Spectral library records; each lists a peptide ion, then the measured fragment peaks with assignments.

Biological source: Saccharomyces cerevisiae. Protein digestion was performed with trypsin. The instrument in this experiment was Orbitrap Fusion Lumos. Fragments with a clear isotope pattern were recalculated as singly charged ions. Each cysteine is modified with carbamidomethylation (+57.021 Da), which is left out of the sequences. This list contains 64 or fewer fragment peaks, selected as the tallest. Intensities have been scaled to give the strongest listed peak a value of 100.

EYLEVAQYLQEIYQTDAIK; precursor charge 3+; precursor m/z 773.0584
184.108 2
200.103 2
201.124 22
212.103 38
216.098 4
228.134 1
243.134 4
255.171 2
258.109 2
265.119 4 a2
292.130 2
293.113 4 b2
297.193 5
299.172 2
300.193 3
311.172 2
325.188 25
329.183 3 y6-H2O(2+)
342.203 1
363.167 1
388.187 3 b3-H2O
424.256 2
446.261 2 y4
460.755 2
517.231 4 b4-H2O
535.243 2 b4
547.312 5 y5
614.834 2
624.372 2
634.308 2 b5
664.377 2
675.370 5 y6
687.337 1 b6-H2O
705.349 2 b6
777.464 4
823.452 2
824.452 2
833.409 2 b7
838.432 18 y7
856.505 15
857.507 25
890.547 4
920.503 33
921.506 85
951.515 8 y8
970.592 2
978.457 1 b8-H2O
996.469 4 b8
1018.605 6
1026.564 1
1034.590 15
1080.558 9 y9
1084.633 2
1146.663 7
1148.634 7
1181.688 40
1190.605 2 y10-H2O
1191.595 4 y10-NH3
1208.616 8 y10
1217.702 5
1245.685 100
1321.703 3 y11
1330.788 1
1344.755 5
Estimated confidence: confident